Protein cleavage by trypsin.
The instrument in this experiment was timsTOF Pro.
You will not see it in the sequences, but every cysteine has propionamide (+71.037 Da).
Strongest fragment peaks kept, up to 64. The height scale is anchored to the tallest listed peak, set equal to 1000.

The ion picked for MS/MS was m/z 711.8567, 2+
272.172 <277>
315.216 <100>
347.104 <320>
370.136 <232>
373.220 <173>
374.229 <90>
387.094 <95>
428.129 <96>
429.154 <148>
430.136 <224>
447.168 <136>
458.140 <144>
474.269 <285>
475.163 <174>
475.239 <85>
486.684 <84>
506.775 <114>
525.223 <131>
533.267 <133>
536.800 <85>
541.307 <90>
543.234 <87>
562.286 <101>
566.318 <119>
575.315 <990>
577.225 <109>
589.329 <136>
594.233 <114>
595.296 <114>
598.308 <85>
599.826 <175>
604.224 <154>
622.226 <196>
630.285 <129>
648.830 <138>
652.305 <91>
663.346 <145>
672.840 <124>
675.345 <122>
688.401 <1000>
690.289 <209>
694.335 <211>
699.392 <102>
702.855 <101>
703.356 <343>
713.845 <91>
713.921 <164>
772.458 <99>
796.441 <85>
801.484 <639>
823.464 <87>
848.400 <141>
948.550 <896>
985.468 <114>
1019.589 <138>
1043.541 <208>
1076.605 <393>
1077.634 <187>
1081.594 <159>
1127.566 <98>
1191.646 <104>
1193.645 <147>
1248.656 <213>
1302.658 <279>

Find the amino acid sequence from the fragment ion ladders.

The neutral mass of the precursor (m/z 711.8567, 2+) is 1421.699 Da.

y ions in order from the C-terminus, measured from water plus a proton (19.018):
y2 272.172: +253.154 = a gap (could be P + R, in either order)
y3 373.220: +101.048 = T
y4 474.269: +101.049 = T
y5 575.315: +101.046 = T
y6 688.401: +113.086 = L/I
y7 801.484: +113.083 = L/I
y8 948.550: +147.066 = F
y9 1019.589: +71.039 = A
y10 1076.605: +57.016 = G
y11 1191.646: +115.041 = D
y12 1248.656: +57.010 = G
Mass difference, last y ion to MH+: 174.05 = C(+71.04)

Reading from the N-terminal end, the b series starts at a proton (1.007):
b(n) 347.104: +346.097 = an unread stretch
b(n) 475.163: +128.059 = a gap (could be Q, or A + G, in either order)
b(n) 622.226: +147.063 = F
b(n) 848.400: +226.174 = tentatively L/I + L/I

Reading, N- to C-terminus: CGDGAFLLTTT<gap 253.154> (unresolved stretches are given as masses). Leu and Ile weigh the same, so both are written L.

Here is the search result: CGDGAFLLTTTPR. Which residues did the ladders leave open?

Gap 253.154 -> PR (253.154)
The peptide's calculated mass is 1421.697 Da.

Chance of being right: 0.99
Peak annotations:
272.172: y2+
373.220: y3+
474.269: y4+
575.315: y5+
688.401: y6+
801.484: y7+
948.550: y8+
1019.589: y9+
1076.605: y10+
1191.646: y11+
1248.656: y12+
347.104: b3+
475.163: b5+
622.226: b6+
848.400: b8+
604.224: b6-H2O+
447.168: a5+
594.233: a6+
702.855: precursor-H2O++
703.356: precursor-NH3++